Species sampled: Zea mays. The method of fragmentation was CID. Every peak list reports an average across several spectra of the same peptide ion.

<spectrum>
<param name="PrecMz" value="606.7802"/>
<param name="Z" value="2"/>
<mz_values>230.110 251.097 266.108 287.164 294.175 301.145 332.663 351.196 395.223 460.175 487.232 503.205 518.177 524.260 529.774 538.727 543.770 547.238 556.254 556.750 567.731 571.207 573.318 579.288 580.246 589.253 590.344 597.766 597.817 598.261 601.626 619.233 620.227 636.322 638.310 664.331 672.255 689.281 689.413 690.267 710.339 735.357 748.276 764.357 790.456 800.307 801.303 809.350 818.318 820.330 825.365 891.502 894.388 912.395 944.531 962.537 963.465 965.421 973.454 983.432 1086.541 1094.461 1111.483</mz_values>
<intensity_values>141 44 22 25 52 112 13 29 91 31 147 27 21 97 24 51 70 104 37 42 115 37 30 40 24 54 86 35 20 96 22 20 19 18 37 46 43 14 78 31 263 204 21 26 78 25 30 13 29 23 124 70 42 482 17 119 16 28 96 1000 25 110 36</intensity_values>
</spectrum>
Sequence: TQASDWETFK, 0.99
Modified residues: none
Elemental formula: C54H77N13O19
Theoretical neutral mass: 1211.5459 Da
Stretches of unproven order: F9-K10
Fragment matches: 294.175 y2, 395.223 y3, 524.260 y4, 710.339 y5, 825.365 y6, 912.395 y7, 983.432 y8, 1111.483 y9, 556.254 y9²⁺, 230.110 b2, 301.145 b3, 503.205 b5, 689.281 b6, 818.318 b7, 894.388 y7-H2O, 965.421 y8-H2O, 1094.461 y9-NH3, 547.238 y9-H2O²⁺, 672.255 b6-NH3, 800.307 b7-H2O, 801.303 b7-NH3, 597.766 precursor-H2O²⁺, 598.261 precursor-NH3²⁺, 460.175 int ASDW, 518.177 int SDWE, 556.750 y9²⁺ iso1